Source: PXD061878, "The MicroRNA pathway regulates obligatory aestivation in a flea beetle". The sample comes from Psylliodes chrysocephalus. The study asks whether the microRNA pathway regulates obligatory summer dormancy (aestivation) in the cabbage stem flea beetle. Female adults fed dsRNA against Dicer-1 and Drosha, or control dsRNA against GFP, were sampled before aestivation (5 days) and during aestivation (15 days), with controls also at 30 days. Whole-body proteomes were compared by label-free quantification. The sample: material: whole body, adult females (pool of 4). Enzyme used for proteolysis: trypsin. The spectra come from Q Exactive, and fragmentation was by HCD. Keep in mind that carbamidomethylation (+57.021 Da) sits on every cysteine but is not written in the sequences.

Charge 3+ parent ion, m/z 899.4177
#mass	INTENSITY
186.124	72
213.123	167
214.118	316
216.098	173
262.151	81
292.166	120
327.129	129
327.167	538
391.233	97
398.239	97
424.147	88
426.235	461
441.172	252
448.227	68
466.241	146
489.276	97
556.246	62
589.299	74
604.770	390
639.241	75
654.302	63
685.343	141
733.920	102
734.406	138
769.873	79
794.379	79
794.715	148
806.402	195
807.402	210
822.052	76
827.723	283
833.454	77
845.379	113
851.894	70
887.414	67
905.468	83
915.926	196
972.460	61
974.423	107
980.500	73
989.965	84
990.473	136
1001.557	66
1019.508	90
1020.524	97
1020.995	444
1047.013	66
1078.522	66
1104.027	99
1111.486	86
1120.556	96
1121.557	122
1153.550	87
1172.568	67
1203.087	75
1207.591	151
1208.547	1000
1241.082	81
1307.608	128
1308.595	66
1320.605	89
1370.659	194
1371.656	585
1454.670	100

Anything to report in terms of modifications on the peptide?
No.

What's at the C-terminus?
Arginine (R)

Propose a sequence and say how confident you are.
TNPDNNPIGATFFVPHEYTDYQR
Chance of being right: 99%
Runners-up: none in contention

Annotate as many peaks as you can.
216.098 b(2), 327.129 int NPD, 441.172 int NPDN, 466.241 y(3), 556.246 y(8)²⁺, 604.770 y(9)²⁺, 639.241 b(6)-NH3, 654.302 y(10)²⁺, 827.723 y(21)³⁺, 845.379 y(6), 851.894 y(13)²⁺, 887.414 y(14)²⁺, 915.926 y(15)²⁺, 972.460 y(16)²⁺, 974.423 y(7), 1020.995 y(17)²⁺, 1111.486 y(8), 1241.082 y(21)²⁺, 1307.608 y(10), 1454.670 y(11)